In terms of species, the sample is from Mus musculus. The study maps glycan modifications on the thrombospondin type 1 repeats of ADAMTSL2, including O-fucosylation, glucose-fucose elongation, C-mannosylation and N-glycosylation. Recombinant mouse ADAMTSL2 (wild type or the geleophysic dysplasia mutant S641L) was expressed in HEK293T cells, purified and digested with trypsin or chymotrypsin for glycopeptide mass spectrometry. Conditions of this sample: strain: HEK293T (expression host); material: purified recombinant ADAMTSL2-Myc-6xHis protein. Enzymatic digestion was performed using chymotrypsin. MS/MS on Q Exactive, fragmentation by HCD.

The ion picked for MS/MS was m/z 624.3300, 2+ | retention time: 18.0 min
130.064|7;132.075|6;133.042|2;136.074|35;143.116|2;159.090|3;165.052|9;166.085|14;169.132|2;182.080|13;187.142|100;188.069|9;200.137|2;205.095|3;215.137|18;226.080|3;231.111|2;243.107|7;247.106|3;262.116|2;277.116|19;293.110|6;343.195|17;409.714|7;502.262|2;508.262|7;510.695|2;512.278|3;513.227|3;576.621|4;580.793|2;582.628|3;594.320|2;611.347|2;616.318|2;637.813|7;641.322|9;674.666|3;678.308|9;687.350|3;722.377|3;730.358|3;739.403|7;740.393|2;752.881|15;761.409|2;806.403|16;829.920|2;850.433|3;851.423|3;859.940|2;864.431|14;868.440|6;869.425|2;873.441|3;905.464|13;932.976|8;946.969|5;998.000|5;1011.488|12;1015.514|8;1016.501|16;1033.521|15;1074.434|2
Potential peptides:
1) TIQVKGPTQEF [0.99]
Mods: none
Chemical formula: C56H90N14O18
Monoisotopic mass: 1246.6558 Da
Error: -8.3 ppm
Matched intensity: 48%
Bonds covered: 5 of 10
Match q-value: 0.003
From protein: Alpha-2-macroglobulin (A2M, Q7SIH1)
Location: 104-114
Taxon: Bos taurus
Labelled peaks:
166.085 → y1+
187.142 → a2+
215.137 → b2+
277.116 → y2-H2O+
343.195 → b3+
508.262 → y9-H2O++
678.308 → y6+
806.403 → y7+
905.464 → y8+
1015.514 → y9-H2O+
1016.501 → y9-NH3+
1033.521 → y9+